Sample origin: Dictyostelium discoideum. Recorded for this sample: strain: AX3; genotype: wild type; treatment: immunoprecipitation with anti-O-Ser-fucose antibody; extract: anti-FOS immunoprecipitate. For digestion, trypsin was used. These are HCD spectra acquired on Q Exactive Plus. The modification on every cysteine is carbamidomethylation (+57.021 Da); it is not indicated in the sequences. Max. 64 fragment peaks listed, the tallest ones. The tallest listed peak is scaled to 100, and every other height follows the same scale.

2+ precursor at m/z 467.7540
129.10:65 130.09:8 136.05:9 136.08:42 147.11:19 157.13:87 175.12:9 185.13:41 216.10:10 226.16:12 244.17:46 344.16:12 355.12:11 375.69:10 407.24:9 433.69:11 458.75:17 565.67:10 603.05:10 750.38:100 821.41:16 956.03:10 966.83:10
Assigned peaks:
y1-H2O: 129.10
y1-NH3: 130.09
Y immonium: 136.08
y1: 147.11
a2: 157.13
b2: 185.13
internal-SQ: 216.10
y2-H2O: 226.16
y2: 244.17
internal-SQQ: 344.16
y6++: 375.69
precursor-H2O++: 458.75
y6: 750.38
y7: 821.41
Peptide call: LASQQYPK
Posterior probability: 0.95
PTMs: none; Calculated monoisotopic mass: 933.4920 Da; Mass error: +1.6 ppm; Backbone bonds with an ion: 4 of 7; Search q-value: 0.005; Observed mass: 933.493 Da; Order not fixed by the main ion series: S3-Y6